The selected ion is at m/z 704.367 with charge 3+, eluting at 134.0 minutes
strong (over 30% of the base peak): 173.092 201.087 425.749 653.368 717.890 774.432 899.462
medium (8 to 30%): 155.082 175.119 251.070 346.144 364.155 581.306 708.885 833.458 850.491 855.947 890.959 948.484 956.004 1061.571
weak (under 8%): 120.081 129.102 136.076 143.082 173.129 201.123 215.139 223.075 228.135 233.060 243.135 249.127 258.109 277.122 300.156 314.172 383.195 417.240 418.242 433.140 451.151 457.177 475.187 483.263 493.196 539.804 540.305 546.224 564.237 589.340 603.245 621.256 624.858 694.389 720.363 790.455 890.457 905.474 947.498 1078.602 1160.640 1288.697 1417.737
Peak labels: immonium Y (136.076), a2 (173.092), IS-CO internal (173.129), y1 (175.119), b2 (201.087), IS internal (201.123), EI-CO internal (215.139), SM[+31.9898]-CO internal (223.075), GAV internal (228.135), SM[+31.9898]-H2O internal (233.060), EI internal (243.135), M[+31.9898]L-CO internal (249.127), SM[+31.9898] internal (251.070), EGA internal (258.109), M[+31.9898]L internal (277.122), LEG internal (300.156), b3 (314.172), ISM[+31.9898]-H2O internal (346.144), ISM[+31.9898] internal (364.155), b4-H2O (383.195), y7-NH3^2+ (417.240), y4 (418.242), y7^2+ (425.749), y8^2+ (483.263), EISM[+31.9898] internal (493.196), y9^2+ (539.804), y9^2+ isotope (540.305), b5-H2O (546.224), b5 (564.237), y5 (581.306), y10^2+ (589.340), y11^2+ (624.858), y12^2+ (653.368), y13-H2O^2+ (708.885), y13^2+ (717.890), y14^2+ (774.432), y7-NH3 (833.458), y7 (850.491), y15^2+ (855.947), y16-H2O^2+ (890.457), y16-H2O^2+ isotope (890.959), y16^2+ (899.462), y8-H2O (947.498), y8-NH3 (948.484), y17^2+ (956.004), y9-NH3 (1061.571), y9 (1078.602), y10-NH3 (1160.640), y12-NH3 (1288.697), y13-NH3 (1417.737)
Proposed peptide: AEISM[+31.9898]LEGAVLDIRYGVSR
Conf.: fairly high, 90%
Matched intensity: 93% | Bond coverage: 14 of 18 | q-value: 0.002 | Taxon: Schistosoma japonicum | Residues whose order the peaks leave open: A1-E2, I13-R14, G16-S18

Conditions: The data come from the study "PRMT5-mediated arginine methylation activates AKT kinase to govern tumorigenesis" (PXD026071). Species: Homo sapiens. Recorded for this sample: strain: HEK293T; material: cells; genotype: HA-AKT1 overexpression; time: 48 h post transfection; extract: HA immunoprecipitation, AKT1 gel band. Cleaved with trypsin. Spectra from Orbitrap Fusion Lumos, fragmentation method HCD.